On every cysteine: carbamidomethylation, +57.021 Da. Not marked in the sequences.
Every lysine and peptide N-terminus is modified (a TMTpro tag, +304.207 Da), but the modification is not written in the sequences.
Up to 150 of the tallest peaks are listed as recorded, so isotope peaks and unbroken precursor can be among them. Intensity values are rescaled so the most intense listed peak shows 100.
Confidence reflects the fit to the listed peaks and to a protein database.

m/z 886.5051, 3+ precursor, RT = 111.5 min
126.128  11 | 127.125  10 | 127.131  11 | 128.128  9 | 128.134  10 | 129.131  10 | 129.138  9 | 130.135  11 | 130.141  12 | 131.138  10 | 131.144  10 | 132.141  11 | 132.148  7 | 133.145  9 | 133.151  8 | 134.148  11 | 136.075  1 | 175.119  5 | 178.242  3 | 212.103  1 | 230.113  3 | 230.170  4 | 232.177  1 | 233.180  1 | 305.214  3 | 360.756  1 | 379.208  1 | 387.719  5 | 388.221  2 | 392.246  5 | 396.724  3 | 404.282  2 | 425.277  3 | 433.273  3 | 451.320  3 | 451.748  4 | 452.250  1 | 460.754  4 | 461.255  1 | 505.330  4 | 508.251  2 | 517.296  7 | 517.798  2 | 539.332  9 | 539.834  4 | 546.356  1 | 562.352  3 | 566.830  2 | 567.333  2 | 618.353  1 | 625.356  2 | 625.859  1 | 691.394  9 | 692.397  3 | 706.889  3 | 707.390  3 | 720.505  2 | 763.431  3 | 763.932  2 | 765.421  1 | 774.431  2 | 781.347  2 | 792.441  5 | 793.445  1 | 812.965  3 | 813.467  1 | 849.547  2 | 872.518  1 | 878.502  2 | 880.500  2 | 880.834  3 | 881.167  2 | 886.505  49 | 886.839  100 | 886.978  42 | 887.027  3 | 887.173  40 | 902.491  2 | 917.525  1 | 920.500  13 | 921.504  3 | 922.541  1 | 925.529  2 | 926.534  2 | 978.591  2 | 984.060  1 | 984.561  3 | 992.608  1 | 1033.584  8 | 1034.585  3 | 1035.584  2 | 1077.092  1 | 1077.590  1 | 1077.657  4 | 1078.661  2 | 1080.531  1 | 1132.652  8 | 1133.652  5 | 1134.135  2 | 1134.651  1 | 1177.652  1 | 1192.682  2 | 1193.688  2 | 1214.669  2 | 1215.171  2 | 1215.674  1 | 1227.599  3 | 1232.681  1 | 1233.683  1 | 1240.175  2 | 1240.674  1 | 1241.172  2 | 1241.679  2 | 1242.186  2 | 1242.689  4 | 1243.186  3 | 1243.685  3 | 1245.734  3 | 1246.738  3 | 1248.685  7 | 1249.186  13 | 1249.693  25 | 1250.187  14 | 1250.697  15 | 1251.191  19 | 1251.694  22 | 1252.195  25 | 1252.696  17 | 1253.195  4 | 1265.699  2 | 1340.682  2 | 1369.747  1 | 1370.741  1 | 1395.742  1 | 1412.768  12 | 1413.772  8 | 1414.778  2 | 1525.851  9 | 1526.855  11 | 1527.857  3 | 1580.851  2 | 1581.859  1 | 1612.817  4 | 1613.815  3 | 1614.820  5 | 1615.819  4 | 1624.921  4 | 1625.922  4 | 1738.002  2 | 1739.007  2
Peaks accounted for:
175.119,y1 +R
720.505,y3 +LK
360.756,y3++
849.547,y4 +E
425.277,y4++
978.591,y5 +E
1077.657,y6 +V
539.332,y6++
1192.682,y7 +D
625.356,y8++ +G
1412.768,y9 +Y
706.889,y9++
1525.851,y10 +L
763.431,y10++
1624.921,y11 +V
812.965,y11++
1738.002,y12 +L
984.060,y14++ +TQ
1077.092,y16++ +GE
392.246,b1 +S
505.330,b2 +L
562.352,b3 +G
691.394,b4 +E
792.441,b5 +T
920.500,b6 +Q
1033.584,b7 +L
1132.652,b8 +V
1245.734,b9 +L
1580.851,b12 +YGD
1232.681,y8-NH3
1395.742,y9-NH3
774.431,b5-H2O
902.491,b6-H2O
880.500,parent-H2O+++
886.505,parent+++
212.103,internal-TQ-H2O
230.113,internal-TQ
136.075,Imm-Y
305.214,intact tag
126.128,reporter
127.125,reporter
127.131,reporter
128.128,reporter
128.134,reporter
129.131,reporter
129.138,reporter
130.135,reporter
130.141,reporter
131.138,reporter
131.144,reporter
132.141,reporter
132.148,reporter
133.145,reporter
133.151,reporter
134.148,reporter
539.834,y6++ M+1
625.859,y8++ M+1
692.397,b4 M+1
707.390,y9++ M+1
763.932,y10++ M+1
793.445,b5 M+1
813.467,y11++ M+1
880.834,parent-H2O+++ M+1
881.167,parent-H2O+++ M+2
886.839,parent+++ M+1
887.173,parent+++ M+2
921.504,b6 M+1
1034.585,b7 M+1
1035.584,b7 M+2
1077.590,y16++ M+1
1078.661,y6 M+1
1133.652,b8 M+1
1134.651,b8 M+2
1193.688,y7 M+1
1233.683,y8-NH3 M+1
1246.738,b9 M+1
1413.772,y9 M+1
1414.778,y9 M+2
1526.855,y10 M+1
1527.857,y10 M+2
1581.859,b12 M+1
1625.922,y11 M+1
1739.007,y12 M+1
Proposed peptide: SLGETQLVLYGDVEELKR (confidence 99%)
Mods: only the fixed ones | Calculated monoisotopic mass: 2656.4933 Da | Mass error: +0.1 ppm | Share of listed intensity explained: 63% | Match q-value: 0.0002 | From protein: Cytoskeleton-associated protein 4 (CKAP4, Q07065) | Residues: 474-491 | Residues whose order the peaks leave open: L16-K17

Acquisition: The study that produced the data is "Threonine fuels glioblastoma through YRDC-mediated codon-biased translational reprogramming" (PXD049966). The origin of the sample is Homo sapiens. The study asks how threonine and the tRNA t6A-modifying enzyme YRDC support elevated translation in glioblastoma stem cells. Proteomes of patient-derived glioblastoma stem cells grown in control or threonine-altered medium were compared using multiplexed TMTpro labelling. Experimental condition: strain: GSC456; material: glioblastoma stem cells; health: glioblastoma; fraction: 04. The proteins underwent trypsin digestion. Mass spectrometer: Orbitrap Fusion Lumos. Fragmentation method: HCD.